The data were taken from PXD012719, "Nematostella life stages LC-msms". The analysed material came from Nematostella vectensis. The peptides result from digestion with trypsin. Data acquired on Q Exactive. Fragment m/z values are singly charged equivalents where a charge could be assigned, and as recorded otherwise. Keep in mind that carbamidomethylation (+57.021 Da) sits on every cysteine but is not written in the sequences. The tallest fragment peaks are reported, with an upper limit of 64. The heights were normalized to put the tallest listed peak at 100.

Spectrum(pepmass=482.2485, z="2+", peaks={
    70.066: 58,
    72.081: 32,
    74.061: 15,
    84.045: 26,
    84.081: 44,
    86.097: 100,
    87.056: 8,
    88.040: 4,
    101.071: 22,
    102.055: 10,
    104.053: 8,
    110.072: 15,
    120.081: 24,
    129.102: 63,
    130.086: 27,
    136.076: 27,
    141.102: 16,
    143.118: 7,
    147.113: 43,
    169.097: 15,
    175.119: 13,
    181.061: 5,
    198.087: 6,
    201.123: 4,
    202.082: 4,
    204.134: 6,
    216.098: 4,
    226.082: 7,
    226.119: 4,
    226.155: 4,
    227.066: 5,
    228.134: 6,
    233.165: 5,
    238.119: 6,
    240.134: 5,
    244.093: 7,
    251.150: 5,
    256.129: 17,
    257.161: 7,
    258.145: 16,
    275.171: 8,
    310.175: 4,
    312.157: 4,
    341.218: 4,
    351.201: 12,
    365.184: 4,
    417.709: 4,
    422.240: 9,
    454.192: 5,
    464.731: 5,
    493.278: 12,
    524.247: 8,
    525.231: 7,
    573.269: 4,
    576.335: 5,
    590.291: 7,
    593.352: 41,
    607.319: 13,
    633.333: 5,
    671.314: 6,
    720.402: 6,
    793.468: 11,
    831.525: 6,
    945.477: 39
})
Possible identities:
1. QDLNAFQK - confident
Modifications: none
Chemical formula: C42H66N12O14
Calculated monoisotopic mass: 962.4821 Da
Precursor mass error: +0.3 ppm
Backbone bonds with an ion: 6 of 7
Protein match: DNA polymerase epsilon subunit 3 (NEMVEDRAFT_v1g170236, A7SG28)
Protein positions: 87-94
Species: Nematostella vectensis
Neutral mass: 962.482 Da
Order not shown by the fragments: Q1-D2
Annotation:
84.05  imm. Q-17
84.08  imm. K-17
86.10  imm. L/I
87.06  imm. N
88.04  imm. D
101.07  a(1)
120.08  imm. F
129.10  y(1)-18
130.09  y(1)-17
147.11  y(1)
216.10  a(2)
226.08  b(2)-18
227.07  b(2)-17
244.09  b(2)
257.16  y(2)-18
258.15  y(2)-17
275.17  y(2)
422.24  y(3)
454.19  b(4)-17
493.28  y(4)
524.25  b(5)-18
525.23  b(5)-17
590.29  y(5)-17
607.32  y(5)
671.31  b(6)-18
720.40  y(6)